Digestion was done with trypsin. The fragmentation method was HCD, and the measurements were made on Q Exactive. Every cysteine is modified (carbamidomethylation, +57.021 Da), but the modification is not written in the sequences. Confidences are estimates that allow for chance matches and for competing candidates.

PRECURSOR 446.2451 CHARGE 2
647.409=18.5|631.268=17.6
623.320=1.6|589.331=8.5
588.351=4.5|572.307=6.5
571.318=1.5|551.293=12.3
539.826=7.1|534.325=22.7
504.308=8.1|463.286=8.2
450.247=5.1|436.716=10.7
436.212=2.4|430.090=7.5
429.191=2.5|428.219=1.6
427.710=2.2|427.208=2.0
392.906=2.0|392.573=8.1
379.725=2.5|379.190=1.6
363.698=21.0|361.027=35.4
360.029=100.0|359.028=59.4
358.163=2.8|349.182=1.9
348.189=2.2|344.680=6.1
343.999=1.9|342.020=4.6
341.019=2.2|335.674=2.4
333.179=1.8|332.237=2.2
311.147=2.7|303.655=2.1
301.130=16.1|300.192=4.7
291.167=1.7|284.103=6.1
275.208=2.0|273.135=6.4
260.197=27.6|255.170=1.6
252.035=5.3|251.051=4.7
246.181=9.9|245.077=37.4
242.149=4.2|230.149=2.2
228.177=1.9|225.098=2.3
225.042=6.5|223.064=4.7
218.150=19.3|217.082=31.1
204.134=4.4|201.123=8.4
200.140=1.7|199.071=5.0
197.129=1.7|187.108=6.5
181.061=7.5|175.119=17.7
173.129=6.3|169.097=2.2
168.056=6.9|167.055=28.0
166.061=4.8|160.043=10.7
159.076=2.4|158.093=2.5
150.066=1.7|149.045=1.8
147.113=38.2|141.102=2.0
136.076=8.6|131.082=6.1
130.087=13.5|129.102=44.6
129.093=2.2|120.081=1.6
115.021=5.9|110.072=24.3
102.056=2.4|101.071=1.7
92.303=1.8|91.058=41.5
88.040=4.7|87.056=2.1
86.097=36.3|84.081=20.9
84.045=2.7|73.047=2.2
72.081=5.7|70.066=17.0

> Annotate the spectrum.
- 147.113: y1 +K
- 275.208: y2 +K
- 463.286: y4 +ST
- 534.325: y5 +A
- 647.409: y6 +L
- 245.077: b2 +DE
- 358.163: b3 +L
- 129.102: y1-H2O
- 130.087: y1-NH3
- 379.725: y7-H2O++
- 88.040: a1
- 217.082: a2
- 84.045: E-H2O immonium
- 84.081: K-NH3 immonium
- 86.097: L/I immonium
- 102.056: E immonium

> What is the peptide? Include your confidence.
* DELASTKK 99%

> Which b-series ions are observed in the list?
b2 and b3.

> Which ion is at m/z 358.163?
What appears at m/z 358.163 is b3, namely the first 3 residues (DEL), charge 1+.

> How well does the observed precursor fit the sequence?
Computed m/z 446.2427, giving +5.3 ppm error.

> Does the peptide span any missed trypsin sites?
Missed cleavages: 1; C-terminal to K7.